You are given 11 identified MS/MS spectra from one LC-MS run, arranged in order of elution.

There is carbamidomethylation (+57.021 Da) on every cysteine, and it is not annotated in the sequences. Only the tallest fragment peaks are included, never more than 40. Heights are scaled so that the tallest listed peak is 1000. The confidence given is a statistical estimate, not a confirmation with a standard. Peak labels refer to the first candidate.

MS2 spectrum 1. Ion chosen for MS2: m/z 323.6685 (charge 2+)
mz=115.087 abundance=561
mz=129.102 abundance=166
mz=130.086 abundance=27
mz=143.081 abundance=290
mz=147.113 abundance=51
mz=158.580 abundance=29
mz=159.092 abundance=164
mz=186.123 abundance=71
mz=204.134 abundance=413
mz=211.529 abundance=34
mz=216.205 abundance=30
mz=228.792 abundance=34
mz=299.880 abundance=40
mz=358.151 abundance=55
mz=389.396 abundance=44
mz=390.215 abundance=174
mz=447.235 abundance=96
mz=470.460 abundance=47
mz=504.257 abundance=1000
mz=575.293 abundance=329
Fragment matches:
147.113	y1 +K
204.134	y2 +G
390.215	y3 +W
447.235	y4 +G
504.257	y5 +G
575.293	y6 +A
143.081	b2 +AA
129.102	y1-H2O
130.086	y1-NH3
186.123	y2-H2O
115.087	a2
358.151	internal GGWG
159.092	immonium W
Rank 1: AAGGWGK
Confidence: high, 99%

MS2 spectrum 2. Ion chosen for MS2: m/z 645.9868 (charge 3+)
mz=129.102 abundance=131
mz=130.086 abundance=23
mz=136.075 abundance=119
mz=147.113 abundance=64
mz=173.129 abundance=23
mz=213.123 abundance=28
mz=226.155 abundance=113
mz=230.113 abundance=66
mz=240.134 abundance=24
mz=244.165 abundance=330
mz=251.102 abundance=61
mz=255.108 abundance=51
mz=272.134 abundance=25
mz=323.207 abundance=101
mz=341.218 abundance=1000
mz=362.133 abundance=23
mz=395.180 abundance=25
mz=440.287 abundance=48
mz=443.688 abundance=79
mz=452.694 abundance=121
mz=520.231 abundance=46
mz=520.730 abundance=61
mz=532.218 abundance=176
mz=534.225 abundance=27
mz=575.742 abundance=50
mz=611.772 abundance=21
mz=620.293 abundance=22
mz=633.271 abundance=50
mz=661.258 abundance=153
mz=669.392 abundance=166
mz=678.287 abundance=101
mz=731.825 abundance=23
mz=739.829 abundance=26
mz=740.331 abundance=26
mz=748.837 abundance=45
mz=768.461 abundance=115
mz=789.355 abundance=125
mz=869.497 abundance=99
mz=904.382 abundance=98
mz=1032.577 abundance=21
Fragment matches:
147.113	y1 +K
244.165	y2 +P
341.218	y3 +P
440.287	y4 +V
669.392	y6 +TQ
768.461	y7 +V
1032.577	y9 +YT
272.134	b2 +DR
532.218	b4 +ME
661.258	b5 +E
789.355	b6 +K
395.180	b6^2
904.382	b7 +D
452.694	b7^2
534.225	b8^2 +Y
748.837	b12^2
129.102	y1-H2O
130.086	y1-NH3
226.155	y2-H2O
323.207	y3-H2O
255.108	b2-NH3
443.688	b7-H2O^2
575.742	b9-H2O^2
739.829	b12-H2O^2
230.113	internal TQ
136.075	immonium Y
740.331	b12-H2O^2 M+1
Rank 1: DRMEEKDYTVTQVPPK
Confidence: high, 99%

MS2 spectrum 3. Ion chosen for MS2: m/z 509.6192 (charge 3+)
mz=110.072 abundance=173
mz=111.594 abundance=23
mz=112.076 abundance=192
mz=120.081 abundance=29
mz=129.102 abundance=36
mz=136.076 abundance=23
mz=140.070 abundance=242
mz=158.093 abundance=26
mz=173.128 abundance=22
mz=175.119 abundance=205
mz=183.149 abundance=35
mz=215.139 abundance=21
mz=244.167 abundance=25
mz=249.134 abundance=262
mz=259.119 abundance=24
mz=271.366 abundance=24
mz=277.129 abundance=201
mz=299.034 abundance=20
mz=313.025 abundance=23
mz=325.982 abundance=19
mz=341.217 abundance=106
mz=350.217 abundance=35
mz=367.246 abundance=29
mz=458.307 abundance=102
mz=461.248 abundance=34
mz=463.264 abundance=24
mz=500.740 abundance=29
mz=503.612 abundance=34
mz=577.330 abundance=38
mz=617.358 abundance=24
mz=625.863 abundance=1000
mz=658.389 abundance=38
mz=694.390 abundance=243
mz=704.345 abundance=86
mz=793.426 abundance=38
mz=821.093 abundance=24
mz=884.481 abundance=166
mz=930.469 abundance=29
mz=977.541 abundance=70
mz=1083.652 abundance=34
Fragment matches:
175.119	y1 +R
458.307	y4 +LAV
658.389	y6 +AE
884.481	y8 +PE
625.863	y11^2 +PLR
694.390	y12^2 +H
463.264	y12^3
140.070	b1 +(ac)-P
277.129	b2 +H
158.093	y1-NH3
259.119	b2-H2O
112.076	a1
249.134	a2
503.612	p-H2O^3
367.246	internal PLR
110.072	immonium H
Rank 1: (ac)-PHPLRPEAELAVR
Confidence: high, 99%

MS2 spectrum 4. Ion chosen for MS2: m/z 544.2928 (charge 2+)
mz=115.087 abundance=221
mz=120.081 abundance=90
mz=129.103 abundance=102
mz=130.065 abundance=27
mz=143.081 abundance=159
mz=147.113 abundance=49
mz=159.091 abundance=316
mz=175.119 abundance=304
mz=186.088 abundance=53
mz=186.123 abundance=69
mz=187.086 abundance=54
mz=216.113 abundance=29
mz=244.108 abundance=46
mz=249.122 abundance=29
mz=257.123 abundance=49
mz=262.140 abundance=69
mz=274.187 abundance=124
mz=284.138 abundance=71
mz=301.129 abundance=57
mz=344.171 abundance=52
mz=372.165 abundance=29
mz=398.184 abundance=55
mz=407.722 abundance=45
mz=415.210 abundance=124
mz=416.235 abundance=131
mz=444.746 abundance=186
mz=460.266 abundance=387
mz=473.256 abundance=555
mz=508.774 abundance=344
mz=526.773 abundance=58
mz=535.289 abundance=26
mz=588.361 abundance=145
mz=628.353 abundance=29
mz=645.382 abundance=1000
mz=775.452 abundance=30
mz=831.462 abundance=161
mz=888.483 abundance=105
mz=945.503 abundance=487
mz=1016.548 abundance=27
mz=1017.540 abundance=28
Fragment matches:
175.119	y1 +R
274.187	y2 +V
460.266	y3 +W
588.361	y4 +K
645.382	y5 +G
831.462	y6 +W
416.235	y6^2
888.483	y7 +G
444.746	y7^2
945.503	y8 +G
473.256	y8^2
1016.548	y9 +A
508.774	y9^2
143.081	b2 +AA
257.123	b4 +GG
628.353	y5-NH3
407.722	y6-NH3^2
115.087	a2
535.289	p-H2O^2
186.088	internal AGG
186.123	internal GK
216.113	internal GW-CO
244.108	internal GW
301.129	internal GGW
372.165	internal AGGW
159.091	immonium W
Rank 1: AAGGWGKWVR
Confidence: high, 99%

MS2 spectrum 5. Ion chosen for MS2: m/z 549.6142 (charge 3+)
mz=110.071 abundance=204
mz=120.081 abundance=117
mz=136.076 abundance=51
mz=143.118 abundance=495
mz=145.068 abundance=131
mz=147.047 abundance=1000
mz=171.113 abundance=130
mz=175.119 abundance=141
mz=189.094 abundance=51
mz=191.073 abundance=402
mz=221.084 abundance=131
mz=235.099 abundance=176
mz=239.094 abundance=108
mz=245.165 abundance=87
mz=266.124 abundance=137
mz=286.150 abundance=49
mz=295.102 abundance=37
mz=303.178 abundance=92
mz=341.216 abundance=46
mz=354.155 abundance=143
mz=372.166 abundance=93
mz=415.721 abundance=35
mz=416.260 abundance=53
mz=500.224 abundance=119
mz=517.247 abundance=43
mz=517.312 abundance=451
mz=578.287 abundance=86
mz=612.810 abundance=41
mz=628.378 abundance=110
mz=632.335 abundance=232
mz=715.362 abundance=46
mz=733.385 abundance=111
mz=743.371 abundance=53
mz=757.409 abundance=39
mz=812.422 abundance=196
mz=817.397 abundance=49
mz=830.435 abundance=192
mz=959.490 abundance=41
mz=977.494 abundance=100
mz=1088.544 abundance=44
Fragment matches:
175.119	y1 +R
303.178	y2 +Q
416.260	y3 +I
517.312	y4 +T
632.335	y5 +D
733.385	y6 +T
830.435	y7 +P
415.721	y7^2
977.494	y8 +F
171.113	b2 +GL
817.397	b7
286.150	y2-NH3
812.422	y7-H2O
959.490	y8-H2O
1088.544	y9-NH3
612.810	y10-H2O^2
143.118	a2
266.124	internal HQ
354.155	internal SFH-H2O
372.166	internal SFH
500.224	internal SFHQ
110.071	immonium H
120.081	immonium F
Rank 1: GLSFHQFPTDTIQR
Confidence: high, 99%

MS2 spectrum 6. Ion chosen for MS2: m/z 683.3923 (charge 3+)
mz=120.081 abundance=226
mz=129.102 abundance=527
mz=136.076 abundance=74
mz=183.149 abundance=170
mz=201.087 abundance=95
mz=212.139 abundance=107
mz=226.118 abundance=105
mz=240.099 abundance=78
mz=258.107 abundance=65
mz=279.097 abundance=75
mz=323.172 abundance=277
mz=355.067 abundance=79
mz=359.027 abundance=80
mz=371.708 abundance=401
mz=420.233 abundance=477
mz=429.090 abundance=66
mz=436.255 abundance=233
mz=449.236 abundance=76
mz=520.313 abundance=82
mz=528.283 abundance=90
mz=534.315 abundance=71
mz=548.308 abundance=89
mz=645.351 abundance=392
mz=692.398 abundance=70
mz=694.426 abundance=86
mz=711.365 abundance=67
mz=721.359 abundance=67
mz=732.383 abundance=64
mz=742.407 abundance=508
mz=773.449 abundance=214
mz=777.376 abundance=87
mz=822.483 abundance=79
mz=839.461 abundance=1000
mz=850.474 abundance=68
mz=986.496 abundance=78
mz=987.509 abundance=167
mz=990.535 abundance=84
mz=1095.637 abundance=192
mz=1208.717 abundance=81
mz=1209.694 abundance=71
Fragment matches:
449.236	y4
548.308	y5 +V
645.351	y6 +P
742.407	y7 +P
371.708	y7^2
839.461	y8 +P
420.233	y8^2
773.449	b7
1095.637	b10 +PPQ
1208.717	b11 +L
129.102	y1-H2O
226.118	internal PQ
323.172	internal PPQ
436.255	internal LPPQ
120.081	immonium F
Rank 1: VKPTFSLPPQLPPPVNTSK via the M+1 peak
Confidence: fairly high, 90%

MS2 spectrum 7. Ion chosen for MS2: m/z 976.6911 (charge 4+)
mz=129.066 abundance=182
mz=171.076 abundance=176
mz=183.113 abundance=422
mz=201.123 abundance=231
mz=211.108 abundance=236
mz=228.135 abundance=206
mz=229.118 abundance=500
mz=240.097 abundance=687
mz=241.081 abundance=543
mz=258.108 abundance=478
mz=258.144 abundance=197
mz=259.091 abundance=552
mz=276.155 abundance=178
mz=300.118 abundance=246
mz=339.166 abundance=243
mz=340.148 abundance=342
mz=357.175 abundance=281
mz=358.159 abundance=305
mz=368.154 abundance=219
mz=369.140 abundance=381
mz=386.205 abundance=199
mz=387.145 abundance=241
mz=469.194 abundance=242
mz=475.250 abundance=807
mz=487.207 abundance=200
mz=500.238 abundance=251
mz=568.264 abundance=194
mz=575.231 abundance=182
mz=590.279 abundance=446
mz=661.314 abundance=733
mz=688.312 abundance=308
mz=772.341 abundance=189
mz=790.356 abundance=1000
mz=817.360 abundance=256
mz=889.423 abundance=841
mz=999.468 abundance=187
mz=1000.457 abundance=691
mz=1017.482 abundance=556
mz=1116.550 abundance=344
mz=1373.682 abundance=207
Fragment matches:
276.155	y2 +EK
475.250	y4 +AQ
590.279	y5 +D
661.314	y6 +A
790.356	y7 +E
889.423	y8 +V
1017.482	y9 +Q
1116.550	y10 +V
575.231	b5
688.312	b6 +L
817.360	b7 +E
258.144	y2-H2O
386.205	y3-H2O
772.341	y7-H2O
999.468	y9-H2O
1000.457	y9-NH3
500.238	y9-H2O^2
171.076	b2-H2O
300.118	b3-H2O
201.123	internal EV-CO
211.108	internal EV-H2O
228.135	internal QV
229.118	internal EV
240.097	internal EQ-H2O
241.081	internal EE-H2O
258.108	internal EQ
259.091	internal EE
339.166	internal VEQ-H2O
340.148	internal EEV-H2O
357.175	internal VEQ
358.159	internal EEV
Rank 1: STEEQLEEQQQQEEEVEEVEVEQVQVEADAQEK via the M+1 peak
Confidence: fairly high, 90%

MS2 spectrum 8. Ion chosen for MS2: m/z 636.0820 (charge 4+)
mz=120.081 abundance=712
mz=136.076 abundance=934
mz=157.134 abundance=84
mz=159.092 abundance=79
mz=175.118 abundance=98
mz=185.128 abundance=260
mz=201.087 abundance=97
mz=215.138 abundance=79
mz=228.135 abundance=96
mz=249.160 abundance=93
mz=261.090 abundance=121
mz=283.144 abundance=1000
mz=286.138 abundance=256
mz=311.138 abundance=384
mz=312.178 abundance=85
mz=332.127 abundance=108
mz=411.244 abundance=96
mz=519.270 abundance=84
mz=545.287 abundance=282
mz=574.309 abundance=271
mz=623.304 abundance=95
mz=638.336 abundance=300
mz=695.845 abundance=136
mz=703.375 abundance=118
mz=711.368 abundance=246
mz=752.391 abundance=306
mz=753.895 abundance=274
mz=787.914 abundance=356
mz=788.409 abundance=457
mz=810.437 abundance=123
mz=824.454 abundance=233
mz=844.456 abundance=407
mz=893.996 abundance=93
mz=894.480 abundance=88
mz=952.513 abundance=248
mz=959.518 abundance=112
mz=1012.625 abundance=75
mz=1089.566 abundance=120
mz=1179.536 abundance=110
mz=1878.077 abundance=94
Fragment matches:
175.118	y1 +R
312.178	y2 +H
411.244	y3 +V
574.309	y4 +Y
711.368	y5 +H
824.454	y6 +L
952.513	y7 +Q
1089.566	y8 +H
545.287	y8^2
638.336	y10^2 +SV
695.845	y11^2 +D
752.391	y12^2 +I
787.914	y13^2 +A
844.456	y14^2 +I
893.996	y15^2 +V
959.518	y16^2 +M
311.138	b2 +FY
283.144	a2
157.134	internal LA-CO
185.128	internal LA
201.087	internal AE
261.090	internal EM
332.127	internal AEM
120.081	immonium F
136.076	immonium Y
788.409	y13^2 M+1
Rank 1: FYLAEMVIAIDSVHQLHYVHR
Confidence: high, 99%

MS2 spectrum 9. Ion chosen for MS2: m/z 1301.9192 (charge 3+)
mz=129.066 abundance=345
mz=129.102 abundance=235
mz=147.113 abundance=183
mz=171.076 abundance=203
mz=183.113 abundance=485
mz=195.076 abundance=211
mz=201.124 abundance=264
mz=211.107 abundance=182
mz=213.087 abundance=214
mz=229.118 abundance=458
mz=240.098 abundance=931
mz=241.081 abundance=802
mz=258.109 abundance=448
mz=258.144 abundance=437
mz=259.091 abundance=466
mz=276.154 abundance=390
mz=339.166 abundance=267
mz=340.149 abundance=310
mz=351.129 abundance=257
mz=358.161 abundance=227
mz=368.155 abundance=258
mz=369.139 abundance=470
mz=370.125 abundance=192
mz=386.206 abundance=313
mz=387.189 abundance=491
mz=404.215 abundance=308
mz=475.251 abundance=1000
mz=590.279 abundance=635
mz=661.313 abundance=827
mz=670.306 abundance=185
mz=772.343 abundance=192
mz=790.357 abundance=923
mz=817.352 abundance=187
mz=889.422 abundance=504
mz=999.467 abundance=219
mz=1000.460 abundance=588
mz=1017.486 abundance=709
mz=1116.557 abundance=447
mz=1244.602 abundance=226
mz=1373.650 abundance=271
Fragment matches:
147.113	y1 +K
276.154	y2 +E
404.215	y3 +Q
475.251	y4 +A
590.279	y5 +D
661.313	y6 +A
790.357	y7 +E
889.422	y8 +V
1017.486	y9 +Q
1116.557	y10 +V
1244.602	y11 +Q
1373.650	y12 +E
817.352	b7
129.102	y1-H2O
258.144	y2-H2O
386.206	y3-H2O
387.189	y3-NH3
772.343	y7-H2O
999.467	y9-H2O
1000.460	y9-NH3
171.076	b2-H2O
670.306	b6-H2O
201.124	internal EV-CO
211.107	internal EV-H2O
229.118	internal EV
240.098	internal EQ-H2O
241.081	internal EE-H2O
258.109	internal EQ
259.091	internal EE
340.149	internal EEV-H2O
358.161	internal EEV
Rank 1: STEEQLEEQQQQEEEVEEVEVEQVQVEADAQEK via the M+1 peak
Confidence: fairly high, 90%

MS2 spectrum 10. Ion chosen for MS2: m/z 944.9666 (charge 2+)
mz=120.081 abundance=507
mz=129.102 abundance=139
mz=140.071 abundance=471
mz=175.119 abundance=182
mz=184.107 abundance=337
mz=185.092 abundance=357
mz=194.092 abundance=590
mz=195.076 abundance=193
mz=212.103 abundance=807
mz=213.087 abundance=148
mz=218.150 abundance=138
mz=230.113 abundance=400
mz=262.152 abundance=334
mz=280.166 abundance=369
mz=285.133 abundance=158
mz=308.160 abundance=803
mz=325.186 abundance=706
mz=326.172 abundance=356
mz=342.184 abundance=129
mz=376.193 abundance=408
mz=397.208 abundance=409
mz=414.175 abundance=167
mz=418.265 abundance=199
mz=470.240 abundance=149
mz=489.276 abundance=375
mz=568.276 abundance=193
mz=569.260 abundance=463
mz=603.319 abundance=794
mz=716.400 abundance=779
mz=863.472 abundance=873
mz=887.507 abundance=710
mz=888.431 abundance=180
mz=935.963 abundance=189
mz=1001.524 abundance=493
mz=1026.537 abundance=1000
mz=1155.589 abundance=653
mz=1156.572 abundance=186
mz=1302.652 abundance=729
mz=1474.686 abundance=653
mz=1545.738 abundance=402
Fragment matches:
175.119	y1 +R
262.152	y2 +S
376.193	y3 +N
489.276	y4 +L
603.319	y5 +N
716.400	y6 +L
863.472	y7 +F
1026.537	y8 +Y
1155.589	y9 +E
1302.652	y10 +F
1474.686	y12 +GD
1545.738	y13 +A
230.113	b2 +QT
212.103	b2-H2O
213.087	b2-NH3
325.186	b3-H2O
326.172	b3-NH3
397.208	b4-NH3
568.276	b6-H2O
569.260	b6-NH3
935.963	p-NH3^2
120.081	immonium F
Rank 1: QTIAGDFEYFLNLNSR via the M+1 peak
Confidence: fairly high, 90%

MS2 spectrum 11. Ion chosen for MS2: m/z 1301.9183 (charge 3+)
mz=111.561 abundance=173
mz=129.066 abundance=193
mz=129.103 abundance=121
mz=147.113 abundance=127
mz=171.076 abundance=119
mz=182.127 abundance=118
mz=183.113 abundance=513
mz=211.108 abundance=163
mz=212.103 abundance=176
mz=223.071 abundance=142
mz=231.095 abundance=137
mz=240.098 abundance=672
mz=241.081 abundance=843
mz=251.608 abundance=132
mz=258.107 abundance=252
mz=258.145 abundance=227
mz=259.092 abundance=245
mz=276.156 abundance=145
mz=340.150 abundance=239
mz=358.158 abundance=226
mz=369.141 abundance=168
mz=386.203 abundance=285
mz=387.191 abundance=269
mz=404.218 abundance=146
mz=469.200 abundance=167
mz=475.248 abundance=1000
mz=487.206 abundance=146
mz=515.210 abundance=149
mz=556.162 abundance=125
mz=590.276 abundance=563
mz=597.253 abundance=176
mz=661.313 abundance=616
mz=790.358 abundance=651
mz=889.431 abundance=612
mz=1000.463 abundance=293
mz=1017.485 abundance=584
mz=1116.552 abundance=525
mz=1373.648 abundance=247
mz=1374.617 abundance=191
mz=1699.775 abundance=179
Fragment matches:
147.113	y1 +K
276.156	y2 +E
404.218	y3 +Q
475.248	y4 +A
590.276	y5 +D
661.313	y6 +A
790.358	y7 +E
889.431	y8 +V
1017.485	y9 +Q
1116.552	y10 +V
1373.648	y12 +EQ
129.103	y1-H2O
258.145	y2-H2O
386.203	y3-H2O
387.191	y3-NH3
1000.463	y9-NH3
171.076	b2-H2O
231.095	internal TE
240.098	internal EQ-H2O
241.081	internal EE-H2O
258.107	internal EQ
259.092	internal EE
340.150	internal EEV-H2O
358.158	internal EEV
487.206	internal EEEV
515.210	internal EEQQ
Rank 1: STEEQLEEQQQQEEEVEEVEVEQVQVEADAQEK via the M+1 peak
Confidence: fairly high, 90%

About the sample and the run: This sample is of Homo sapiens origin. Proteins were cut into peptides with trypsin. Dissociation method: HCD.